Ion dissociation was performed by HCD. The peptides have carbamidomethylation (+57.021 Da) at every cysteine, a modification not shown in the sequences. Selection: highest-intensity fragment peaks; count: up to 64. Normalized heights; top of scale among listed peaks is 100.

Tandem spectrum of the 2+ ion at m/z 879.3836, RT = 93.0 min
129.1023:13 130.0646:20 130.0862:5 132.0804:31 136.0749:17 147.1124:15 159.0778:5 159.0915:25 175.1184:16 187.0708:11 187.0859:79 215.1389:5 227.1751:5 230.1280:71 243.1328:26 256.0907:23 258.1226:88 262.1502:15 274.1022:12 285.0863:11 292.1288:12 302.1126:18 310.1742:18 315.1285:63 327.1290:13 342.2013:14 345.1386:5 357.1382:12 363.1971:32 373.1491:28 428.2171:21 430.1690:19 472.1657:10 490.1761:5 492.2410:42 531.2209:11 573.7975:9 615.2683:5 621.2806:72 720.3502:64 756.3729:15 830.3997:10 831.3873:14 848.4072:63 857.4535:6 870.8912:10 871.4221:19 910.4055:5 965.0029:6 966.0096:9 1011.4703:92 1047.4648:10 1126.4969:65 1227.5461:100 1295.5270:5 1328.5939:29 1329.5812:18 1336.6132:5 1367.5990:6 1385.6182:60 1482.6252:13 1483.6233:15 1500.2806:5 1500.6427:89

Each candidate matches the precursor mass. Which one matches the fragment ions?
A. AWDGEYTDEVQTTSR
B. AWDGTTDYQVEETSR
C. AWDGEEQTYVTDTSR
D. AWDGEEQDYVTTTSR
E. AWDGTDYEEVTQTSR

Option B, AWDGTTDYQVEETSR. b and y ions with a match: 9 for A, 17 for B, 9 for C, 9 for D and 11 for E.

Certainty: 0.99
Marked peaks: 136.0749 (Y immonium) | 159.0778 (int(GT)) | 159.0915 (W immonium) | 175.1184 (y1+) | 230.1280 (a2+) | 256.0907 (int(DGT-H2O)) | 258.1226 (b2+) | 262.1502 (y2+) | 274.1022 (int(DGT)) | 292.1288 (int(YQ)) | 302.1126 (int(WD)) | 363.1971 (y3+) | 373.1491 (b3+) | 430.1690 (b4+) | 492.2410 (y4+) | 531.2209 (b5+) | 621.2806 (y5+) | 720.3502 (y6+) | 830.3997 (y7-H2O+) | 831.3873 (y7-NH3+) | 848.4072 (y7+) | 1011.4703 (y8+) | 1126.4969 (y9+) | 1227.5461 (y10+) | 1328.5939 (y11+) | 1367.5990 (y12-H2O+) | 1385.6182 (y12+) | 1482.6252 (y13-H2O+) | 1483.6233 (y13-NH3+) | 1500.6427 (y13+)